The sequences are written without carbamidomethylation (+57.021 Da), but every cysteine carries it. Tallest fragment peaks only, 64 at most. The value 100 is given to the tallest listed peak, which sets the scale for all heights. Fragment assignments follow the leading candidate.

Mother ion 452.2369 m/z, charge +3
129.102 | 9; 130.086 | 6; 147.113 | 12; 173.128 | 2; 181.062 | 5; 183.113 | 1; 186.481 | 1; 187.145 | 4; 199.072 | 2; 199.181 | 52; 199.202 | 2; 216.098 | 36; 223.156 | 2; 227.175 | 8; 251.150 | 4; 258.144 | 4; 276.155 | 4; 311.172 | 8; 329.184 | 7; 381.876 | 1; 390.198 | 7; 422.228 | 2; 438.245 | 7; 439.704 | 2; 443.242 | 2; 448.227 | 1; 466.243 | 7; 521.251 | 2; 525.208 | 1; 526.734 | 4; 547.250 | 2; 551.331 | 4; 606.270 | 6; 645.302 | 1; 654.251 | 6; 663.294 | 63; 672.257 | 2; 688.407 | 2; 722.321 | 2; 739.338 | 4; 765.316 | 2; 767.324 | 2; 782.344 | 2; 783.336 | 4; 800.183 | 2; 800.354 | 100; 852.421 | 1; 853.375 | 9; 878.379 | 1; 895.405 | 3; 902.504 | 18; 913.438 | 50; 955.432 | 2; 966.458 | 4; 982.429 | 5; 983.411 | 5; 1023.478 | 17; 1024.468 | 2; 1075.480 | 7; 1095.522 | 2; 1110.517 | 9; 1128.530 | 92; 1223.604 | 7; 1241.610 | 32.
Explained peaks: 129.102 = y(1)-H2O; 130.086 = y(1)-NH3; 147.113 = y(1); 199.181 = a(2); 216.098 = int SQ; 223.156 = int LH-CO; 227.175 = b(2); 251.150 = int LH; 258.144 = y(2)-H2O; 276.155 = y(2); 311.172 = int ISQ-H2O; 329.184 = int ISQ; 390.198 = y(3); 466.243 = int SQLH; 521.251 = y(9)^2; 606.270 = y(5); 663.294 = y(6); 782.344 = y(7)-H2O; 800.354 = y(7); 913.438 = y(8); 1023.478 = y(9)-H2O; 1024.468 = y(9)-NH3; 1110.517 = y(10)-H2O; 1128.530 = y(10); 1223.604 = y(11)-H2O; 1241.610 = y(11)
Candidates:
#1 IISQLHGSENEK, 0.99
Formula: C57H95N17O21; Mass error: +0.0 ppm; Matched intensity: 81%; Bond coverage: 10 of 11; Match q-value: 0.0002; Residues whose order the peaks leave open: S8-E9

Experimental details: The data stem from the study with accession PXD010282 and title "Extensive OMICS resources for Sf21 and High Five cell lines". The study's record names Spodoptera frugiperda and Trichoplusia ni. The sample: strain: High Five; material: cells; extract: tryptic peptides, high pH reversed-phase prefractionated; method: MaxQuant Andromeda peak list, HCD FTMS. The protease used was trypsin. The software merged each recognised isotope cluster into one peak at charge 1.